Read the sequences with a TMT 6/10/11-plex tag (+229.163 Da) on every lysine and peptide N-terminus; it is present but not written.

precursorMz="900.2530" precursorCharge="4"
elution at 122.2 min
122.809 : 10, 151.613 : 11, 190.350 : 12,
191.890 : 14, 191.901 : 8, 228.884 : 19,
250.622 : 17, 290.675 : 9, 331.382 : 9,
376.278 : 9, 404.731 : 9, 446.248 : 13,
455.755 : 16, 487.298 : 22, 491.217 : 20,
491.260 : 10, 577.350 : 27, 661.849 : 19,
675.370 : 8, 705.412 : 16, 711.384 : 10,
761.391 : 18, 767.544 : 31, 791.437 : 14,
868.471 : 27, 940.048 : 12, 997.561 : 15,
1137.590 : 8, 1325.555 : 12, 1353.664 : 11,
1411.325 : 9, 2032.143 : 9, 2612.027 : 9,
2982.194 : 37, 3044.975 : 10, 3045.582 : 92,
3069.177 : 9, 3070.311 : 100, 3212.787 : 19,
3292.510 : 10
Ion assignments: y1 +K 376.278, y3 +SN 577.350, y4 +Q 705.412, y5 +Y 868.471, b3(2+) +NVH 290.675, b5(2+) +ID 404.731, b10(2+) 661.849, b11(2+) +V 711.384, b5-17 791.437, b6-18(2+) 446.248
Sequence: NVHIDTIN[Deamidated]GQVVKDPQTALNLYQSNK, 75%; else other, 25%
Observed mass: 3596.983 Da

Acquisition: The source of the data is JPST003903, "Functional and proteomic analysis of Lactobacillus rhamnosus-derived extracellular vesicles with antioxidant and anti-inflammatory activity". Organism(s): Lacticaseibacillus rhamnosus. Sample details: strain: BS-Pro-8 (KCTC 15876BP); material: bacterial vesicles (extracellular vesicles and cell-derived vesicles, pooled); method: TMT 6-plex, nano-LC C18, Orbitrap Exploris 480; tmt channels: extracellular vesicles and cell-derived vesicles. Digestion protease: trypsin. Fragmentation technique: HCD.